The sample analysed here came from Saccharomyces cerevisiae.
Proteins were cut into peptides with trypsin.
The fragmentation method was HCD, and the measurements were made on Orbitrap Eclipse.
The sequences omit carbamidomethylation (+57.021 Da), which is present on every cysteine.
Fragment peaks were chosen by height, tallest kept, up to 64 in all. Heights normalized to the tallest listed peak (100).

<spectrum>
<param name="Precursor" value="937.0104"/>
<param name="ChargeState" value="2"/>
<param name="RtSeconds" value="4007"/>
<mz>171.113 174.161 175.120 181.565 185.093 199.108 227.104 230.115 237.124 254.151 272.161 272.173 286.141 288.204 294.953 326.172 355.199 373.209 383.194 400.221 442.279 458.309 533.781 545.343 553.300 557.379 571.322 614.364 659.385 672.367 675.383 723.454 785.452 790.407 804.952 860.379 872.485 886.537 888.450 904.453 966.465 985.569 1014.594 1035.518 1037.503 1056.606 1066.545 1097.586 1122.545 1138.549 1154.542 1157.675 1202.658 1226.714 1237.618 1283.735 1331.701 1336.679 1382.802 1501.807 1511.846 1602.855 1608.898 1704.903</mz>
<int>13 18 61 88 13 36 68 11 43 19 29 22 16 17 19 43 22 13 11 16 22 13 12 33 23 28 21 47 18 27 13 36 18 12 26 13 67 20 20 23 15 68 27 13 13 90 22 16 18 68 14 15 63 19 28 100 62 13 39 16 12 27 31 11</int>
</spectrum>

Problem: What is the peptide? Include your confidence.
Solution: {"TYPEVGK[+42.0106]ALSLTEK[+42.0106]PR": 0.90}

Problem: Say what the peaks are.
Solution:
175.120,y1
237.124,a2
254.151,int. ALS-H2O
272.161,int. ALS
272.173,y2
286.141,int. EVG
326.172,int. PEV
383.194,int. PEVG
442.279,y3
553.300,int. PEVGK[+42.0106]
571.322,y4
672.367,y5
785.452,y6
804.952,y14++
872.485,y7
888.450,b8
985.569,y8
1056.606,y9
1226.714,y10
1283.735,y11
1382.802,y12
1511.846,y13
1608.898,y14